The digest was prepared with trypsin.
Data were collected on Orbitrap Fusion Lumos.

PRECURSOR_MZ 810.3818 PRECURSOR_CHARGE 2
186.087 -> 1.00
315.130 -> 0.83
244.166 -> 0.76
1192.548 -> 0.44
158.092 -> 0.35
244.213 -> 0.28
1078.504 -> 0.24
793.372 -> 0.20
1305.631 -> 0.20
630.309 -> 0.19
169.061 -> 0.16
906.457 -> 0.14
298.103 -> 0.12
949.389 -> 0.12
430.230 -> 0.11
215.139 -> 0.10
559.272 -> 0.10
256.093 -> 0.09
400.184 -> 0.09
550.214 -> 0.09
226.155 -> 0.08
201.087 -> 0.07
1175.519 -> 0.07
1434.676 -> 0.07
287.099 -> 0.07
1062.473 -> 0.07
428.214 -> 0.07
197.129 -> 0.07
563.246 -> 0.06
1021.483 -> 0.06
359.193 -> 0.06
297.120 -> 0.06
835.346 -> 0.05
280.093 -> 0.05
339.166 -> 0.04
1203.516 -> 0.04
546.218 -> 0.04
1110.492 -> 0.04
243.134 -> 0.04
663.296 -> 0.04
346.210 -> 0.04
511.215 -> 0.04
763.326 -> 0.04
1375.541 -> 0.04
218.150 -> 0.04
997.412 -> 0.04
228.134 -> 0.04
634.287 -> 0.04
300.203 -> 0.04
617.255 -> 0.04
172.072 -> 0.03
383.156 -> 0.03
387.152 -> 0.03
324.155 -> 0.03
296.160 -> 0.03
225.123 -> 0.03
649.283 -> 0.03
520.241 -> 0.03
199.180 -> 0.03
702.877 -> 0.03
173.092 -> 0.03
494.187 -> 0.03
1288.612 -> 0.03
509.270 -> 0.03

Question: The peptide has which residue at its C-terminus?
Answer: Lysine (K)

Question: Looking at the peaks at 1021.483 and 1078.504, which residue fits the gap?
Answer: The two peaks differ by 57.021; this matches glycine (G), residue mass 57.021.

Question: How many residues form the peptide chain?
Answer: A total of 15 residues.

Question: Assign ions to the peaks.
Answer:
  244.166 y2 +PK
  359.193 y3 +D
  430.230 y4 +A
  559.272 y5 +E
  630.309 y6 +A
  793.372 y7 +Y
  906.457 y8 +L
  1021.483 y9 +D
  1078.504 y10 +G
  1192.548 y11 +N
  1305.631 y12 +I
  1434.676 y13 +E
  186.087 b2 +NA
  315.130 b3 +E
  428.214 b4 +I
  226.155 y2-H2O
  1175.519 y11-NH3
  1288.612 y12-NH3
  169.061 b2-NH3
  297.120 b3-H2O
  298.103 b3-NH3
  158.092 a2
  172.072 int. NG
  173.092 int. AE-CO
  201.087 int. AE
  215.139 int. EI-CO
  225.123 int. EI-H2O
  228.134 int. IN
  243.134 int. EI
  287.099 int. NGD
  387.152 int. AEAD
  400.184 int. INGD

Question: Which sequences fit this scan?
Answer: NAEINGDLYAEADPK
Match confidence: confident, 99%

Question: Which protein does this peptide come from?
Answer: 60S ribosomal protein L7, putative (EHI_146530, C4MA09), residues 56 to 70 (not unique: other genes encoding it, 2).